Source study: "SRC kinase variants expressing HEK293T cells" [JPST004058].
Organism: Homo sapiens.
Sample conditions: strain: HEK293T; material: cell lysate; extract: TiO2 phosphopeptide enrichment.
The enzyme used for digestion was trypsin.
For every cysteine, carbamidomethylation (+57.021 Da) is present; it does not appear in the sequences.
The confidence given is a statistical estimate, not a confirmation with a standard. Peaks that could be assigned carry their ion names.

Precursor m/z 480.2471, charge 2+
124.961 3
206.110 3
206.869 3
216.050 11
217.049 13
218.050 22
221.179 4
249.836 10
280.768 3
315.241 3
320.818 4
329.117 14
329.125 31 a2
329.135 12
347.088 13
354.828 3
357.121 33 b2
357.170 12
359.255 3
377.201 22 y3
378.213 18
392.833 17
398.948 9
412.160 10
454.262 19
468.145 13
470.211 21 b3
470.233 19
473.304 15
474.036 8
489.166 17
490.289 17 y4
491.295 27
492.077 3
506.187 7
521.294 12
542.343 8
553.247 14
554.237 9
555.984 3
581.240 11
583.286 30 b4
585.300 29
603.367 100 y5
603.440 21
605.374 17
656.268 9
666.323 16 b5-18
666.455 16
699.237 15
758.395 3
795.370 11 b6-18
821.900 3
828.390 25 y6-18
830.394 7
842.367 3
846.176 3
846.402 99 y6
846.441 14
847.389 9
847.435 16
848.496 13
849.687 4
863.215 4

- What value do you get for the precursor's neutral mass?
  In daltons, 958.480, from (m/z − 1.00728) × 2.

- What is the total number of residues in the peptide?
  7 residues in total.

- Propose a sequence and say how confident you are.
  1. LY[Phospho]LLTEK	highly likely

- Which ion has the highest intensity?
  The peak at m/z 603.367 comes from y5, that is, the last 5 residues (LLTEK), charge 1+.

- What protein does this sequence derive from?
  Thiopurine S-methyltransferase (TPMT, P51580), residues 239 to 245.

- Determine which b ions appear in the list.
  b2, b3 and b4.